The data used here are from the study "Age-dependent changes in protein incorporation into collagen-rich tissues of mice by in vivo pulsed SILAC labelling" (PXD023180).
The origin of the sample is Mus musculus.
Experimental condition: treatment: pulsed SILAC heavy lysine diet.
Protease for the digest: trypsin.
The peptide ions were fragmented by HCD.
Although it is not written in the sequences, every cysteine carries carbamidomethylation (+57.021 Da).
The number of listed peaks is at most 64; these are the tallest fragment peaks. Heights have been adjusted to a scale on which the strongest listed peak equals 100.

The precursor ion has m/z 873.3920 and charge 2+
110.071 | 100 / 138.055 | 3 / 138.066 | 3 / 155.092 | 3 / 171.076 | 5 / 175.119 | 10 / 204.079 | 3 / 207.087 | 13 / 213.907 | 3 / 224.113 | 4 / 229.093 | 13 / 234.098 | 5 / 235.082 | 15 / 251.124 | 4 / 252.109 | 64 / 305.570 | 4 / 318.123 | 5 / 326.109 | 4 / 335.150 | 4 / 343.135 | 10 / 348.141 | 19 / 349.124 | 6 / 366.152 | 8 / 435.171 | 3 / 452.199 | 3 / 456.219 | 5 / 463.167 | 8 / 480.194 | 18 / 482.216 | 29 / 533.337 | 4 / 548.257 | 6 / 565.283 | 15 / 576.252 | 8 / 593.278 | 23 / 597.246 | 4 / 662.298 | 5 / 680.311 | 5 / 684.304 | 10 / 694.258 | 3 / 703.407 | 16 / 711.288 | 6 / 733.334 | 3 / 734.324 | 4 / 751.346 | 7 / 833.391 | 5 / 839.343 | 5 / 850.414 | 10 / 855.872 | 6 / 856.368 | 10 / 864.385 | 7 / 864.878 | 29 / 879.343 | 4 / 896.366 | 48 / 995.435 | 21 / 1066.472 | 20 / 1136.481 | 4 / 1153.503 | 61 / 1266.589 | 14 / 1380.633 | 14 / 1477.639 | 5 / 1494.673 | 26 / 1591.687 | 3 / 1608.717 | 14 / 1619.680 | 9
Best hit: HNNNISAVGQNDFCR
Match confidence: very high
Modified residues: only the fixed ones
Molecular formula: C70H108N26O25S
Calculated monoisotopic mass: 1744.7700 Da
Matched intensity: 86%
Cleavages seen: 14 of 14
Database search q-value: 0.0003
Observed mass: 1744.769 Da
Termini: one end was not made by the enzyme
Identified fragments:
110.071 | 100 immonium H / 138.055 | 3 ? / 138.066 | 3 ? / 155.092 | 3 ? / 171.076 | 5 ? / 175.119 | 10 y1 / 204.079 | 3 ? / 207.087 | 13 ? / 213.907 | 3 ? / 224.113 | 4 a2 / 229.093 | 13 int. NN / 234.098 | 5 b2-H2O / 235.082 | 15 b2-NH3 / 251.124 | 4 ? / 252.109 | 64 b2 / 305.570 | 4 ? / 318.123 | 5 y2-NH3 / 326.109 | 4 ? / 335.150 | 4 y2 / 343.135 | 10 int. NNN / 348.141 | 19 b3-H2O / 349.124 | 6 b3-NH3 / 366.152 | 8 b3 / 435.171 | 3 ? / 452.199 | 3 a4 / 456.219 | 5 int. NNNI / 463.167 | 8 b4-NH3 / 480.194 | 18 b4 / 482.216 | 29 y3 / 533.337 | 4 ? / 548.257 | 6 ? / 565.283 | 15 a5 / 576.252 | 8 b5-NH3 / 593.278 | 23 b5 / 597.246 | 4 y4 / 662.298 | 5 b6-H2O / 680.311 | 5 b6 / 684.304 | 10 ? / 694.258 | 3 y5-NH3 / 703.407 | 16 ? / 711.288 | 6 y5 / 733.334 | 3 b7-H2O / 734.324 | 4 b7-NH3 / 751.346 | 7 b7 / 833.391 | 5 b8-NH3 / 839.343 | 5 y6 / 850.414 | 10 b8 / 855.872 | 6 ? / 856.368 | 10 ? / 864.385 | 7 precursor-H2O^2+ / 864.878 | 29 precursor-NH3^2+ / 879.343 | 4 y7-NH3 / 896.366 | 48 y7 / 995.435 | 21 y8 / 1066.472 | 20 y9 / 1136.481 | 4 y10-NH3 / 1153.503 | 61 y10 / 1266.589 | 14 y11 / 1380.633 | 14 y12 / 1477.639 | 5 y13-NH3 / 1494.673 | 26 y13 / 1591.687 | 3 y14-NH3 / 1608.717 | 14 y14 / 1619.680 | 9 ?